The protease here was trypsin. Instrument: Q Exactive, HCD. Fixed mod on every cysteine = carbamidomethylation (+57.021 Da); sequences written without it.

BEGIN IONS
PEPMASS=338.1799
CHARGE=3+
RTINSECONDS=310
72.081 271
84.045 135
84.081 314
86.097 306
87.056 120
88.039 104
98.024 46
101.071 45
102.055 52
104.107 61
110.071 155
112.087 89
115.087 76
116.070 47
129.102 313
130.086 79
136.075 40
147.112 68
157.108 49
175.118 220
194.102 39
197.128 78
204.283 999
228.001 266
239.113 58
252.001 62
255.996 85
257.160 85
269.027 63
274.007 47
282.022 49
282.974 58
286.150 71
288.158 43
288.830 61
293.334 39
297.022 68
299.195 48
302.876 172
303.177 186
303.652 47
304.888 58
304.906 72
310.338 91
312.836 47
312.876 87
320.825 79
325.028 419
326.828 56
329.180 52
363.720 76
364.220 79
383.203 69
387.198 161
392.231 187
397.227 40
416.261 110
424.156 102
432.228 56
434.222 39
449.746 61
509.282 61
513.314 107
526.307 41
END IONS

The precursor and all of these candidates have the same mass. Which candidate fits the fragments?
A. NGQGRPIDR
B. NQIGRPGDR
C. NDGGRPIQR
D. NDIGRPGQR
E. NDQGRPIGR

C, sequence NDGGRPIQR. Ion matches (b and y): 2 for A, 3 for B, 8 for C, 4 for D and 3 for E.

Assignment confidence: 0.99
Ion assignments: y1 175.118, y2 303.177, y3 416.261, y4 513.314, y4++ 257.160, y6++ 363.720, y7++ 392.231, y8++ 449.746, y1-H2O 157.108, y2-NH3 286.150, a1 87.056, Q-NH3 immonium 84.045, L/I immonium 86.097, D immonium 88.039, Q immonium 101.071, R-NH3 immonium 112.087